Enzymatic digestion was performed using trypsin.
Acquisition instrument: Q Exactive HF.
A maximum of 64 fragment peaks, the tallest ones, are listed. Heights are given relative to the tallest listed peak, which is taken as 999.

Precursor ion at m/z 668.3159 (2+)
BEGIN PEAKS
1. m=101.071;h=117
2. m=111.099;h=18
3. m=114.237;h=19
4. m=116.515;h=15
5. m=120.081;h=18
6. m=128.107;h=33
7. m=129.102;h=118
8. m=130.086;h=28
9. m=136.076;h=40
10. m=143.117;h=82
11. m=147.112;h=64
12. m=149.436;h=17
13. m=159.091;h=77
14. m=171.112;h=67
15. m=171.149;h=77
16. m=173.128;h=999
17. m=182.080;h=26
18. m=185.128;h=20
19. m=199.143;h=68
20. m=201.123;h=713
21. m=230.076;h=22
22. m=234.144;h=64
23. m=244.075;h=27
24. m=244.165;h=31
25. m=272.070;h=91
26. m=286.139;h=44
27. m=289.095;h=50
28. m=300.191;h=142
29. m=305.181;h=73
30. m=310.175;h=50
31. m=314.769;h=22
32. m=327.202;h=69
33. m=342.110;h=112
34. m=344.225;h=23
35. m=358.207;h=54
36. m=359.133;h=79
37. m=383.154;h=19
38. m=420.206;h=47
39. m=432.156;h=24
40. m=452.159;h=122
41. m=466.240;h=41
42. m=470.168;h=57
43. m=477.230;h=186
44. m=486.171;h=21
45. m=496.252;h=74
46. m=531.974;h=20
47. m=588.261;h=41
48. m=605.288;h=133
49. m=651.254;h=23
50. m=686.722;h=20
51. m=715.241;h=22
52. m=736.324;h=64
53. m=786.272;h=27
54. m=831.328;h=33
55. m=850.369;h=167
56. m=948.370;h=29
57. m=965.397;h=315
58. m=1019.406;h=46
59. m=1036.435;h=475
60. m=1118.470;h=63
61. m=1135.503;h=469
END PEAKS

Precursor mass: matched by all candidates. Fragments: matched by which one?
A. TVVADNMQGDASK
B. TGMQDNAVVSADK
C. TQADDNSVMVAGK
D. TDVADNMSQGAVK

Candidate A, TVVADNMQGDASK.

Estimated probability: 99%
Assignments: imm. Q 101.071, y1-H2O 129.102, y1-NH3 130.086, internal-VA-CO 143.117, y1 147.112, internal-VA 171.112, internal-VV-CO 171.149, a2 173.128, internal-VV 199.143, b2 201.123, internal-DN 230.076, y2 234.144, internal-VAD 286.139, b3 300.191, y3 305.181, y4 420.206, internal-ADNM 432.156, y5 477.230, y6-NH3 588.261, y6 605.288, y7 736.324, y8 850.369, y9-NH3 948.370, y9 965.397, y10-NH3 1019.406, y10 1036.435, y11-NH3 1118.470, y11 1135.503